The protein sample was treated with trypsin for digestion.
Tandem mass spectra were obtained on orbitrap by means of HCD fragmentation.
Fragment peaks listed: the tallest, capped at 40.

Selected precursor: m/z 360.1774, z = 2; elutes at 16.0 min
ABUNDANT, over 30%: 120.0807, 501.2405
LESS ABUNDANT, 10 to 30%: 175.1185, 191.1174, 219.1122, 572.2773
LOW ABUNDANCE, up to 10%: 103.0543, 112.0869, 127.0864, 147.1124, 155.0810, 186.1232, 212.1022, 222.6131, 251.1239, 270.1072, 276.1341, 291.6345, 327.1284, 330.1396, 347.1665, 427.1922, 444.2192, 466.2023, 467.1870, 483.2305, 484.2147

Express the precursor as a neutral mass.
It comes to 718.340 Da, via (m/z − 1.00728) × 2.

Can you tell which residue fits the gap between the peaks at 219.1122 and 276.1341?
They sit 57.0219 apart, and that matches glycine (G) (residue mass 57.0215).

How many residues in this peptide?
Residues: 7.

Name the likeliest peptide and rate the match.
FAGPGDR (confidence 99%)

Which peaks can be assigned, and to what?
imm. R-NH3 112.0869; imm. F 120.0807; internal GP-CO 127.0864; internal GP 155.0810; y1 175.1185; a2 191.1174; internal GPG 212.1022; b2 219.1122; y4++ 222.6131; y5++ 251.1239; internal PGD 270.1072; b3 276.1341; internal GPGD 327.1284; y3-NH3 330.1396; y3 347.1665; y4-NH3 427.1922; y4 444.2192; y5-H2O 483.2305; y5-NH3 484.2147; y5 501.2405; y6 572.2773

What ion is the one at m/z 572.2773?
m/z 572.2773, ion y6, the last 6 residues (AGPGDR), charge 1+.

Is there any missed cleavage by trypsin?
It has none.